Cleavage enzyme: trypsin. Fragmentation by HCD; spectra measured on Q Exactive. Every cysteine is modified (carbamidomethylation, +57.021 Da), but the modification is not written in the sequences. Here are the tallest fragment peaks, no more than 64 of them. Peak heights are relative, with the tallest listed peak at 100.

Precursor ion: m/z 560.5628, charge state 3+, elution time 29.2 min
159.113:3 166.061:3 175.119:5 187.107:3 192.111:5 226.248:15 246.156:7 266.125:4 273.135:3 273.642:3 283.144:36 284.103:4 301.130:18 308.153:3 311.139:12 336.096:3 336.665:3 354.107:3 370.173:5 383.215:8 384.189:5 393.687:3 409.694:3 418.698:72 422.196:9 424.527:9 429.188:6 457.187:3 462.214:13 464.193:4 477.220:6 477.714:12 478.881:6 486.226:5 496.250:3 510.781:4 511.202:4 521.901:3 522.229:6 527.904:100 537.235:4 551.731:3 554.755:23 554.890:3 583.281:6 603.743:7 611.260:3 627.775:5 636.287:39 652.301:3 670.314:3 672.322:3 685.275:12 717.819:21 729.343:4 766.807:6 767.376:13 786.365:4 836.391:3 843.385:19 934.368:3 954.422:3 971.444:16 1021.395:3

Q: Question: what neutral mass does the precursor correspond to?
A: Taking the proton mass 1.00728 off the m/z and then multiplying by 3 gives 1678.667 Da.

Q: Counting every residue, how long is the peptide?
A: The peptide has 14 residues.

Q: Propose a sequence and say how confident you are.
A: FYYHQGGGGS[+79.9663]YHAR
Conf.: high
Also possible: nothing close

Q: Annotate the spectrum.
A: 175.12 y(1) | 192.11 y(3)²⁺ | 246.16 y(2) | 266.13 int HQ | 273.14 int YH-CO | 273.64 y(4)²⁺ | 283.14 a(2) | 301.13 int YH | 308.15 y(5)-H3PO4²⁺ | 311.14 b(2) | 336.67 y(6)-H3PO4²⁺ | 383.22 y(3) | 393.69 y(8)-H3PO4²⁺ | 422.20 y(9)-H3PO4²⁺ | 429.19 int YHQ | 457.19 y(12)³⁺ | 464.19 int YYH | 486.23 y(10)-H3PO4²⁺ | 527.90 precursor-H3PO4³⁺ | 554.76 y(11)-H3PO4²⁺ | 554.89 precursor-NH3³⁺ | 603.74 y(11)²⁺ | 611.26 b(4) | 636.29 y(12)-H3PO4²⁺ | 672.32 y(6)-H3PO4 | 685.28 y(12)²⁺ | 717.82 y(13)-H3PO4²⁺ | 729.34 y(7)-H3PO4 | 766.81 y(13)²⁺ | 786.37 y(8)-H3PO4 | 843.39 y(9)-H3PO4 | 971.44 y(10)-H3PO4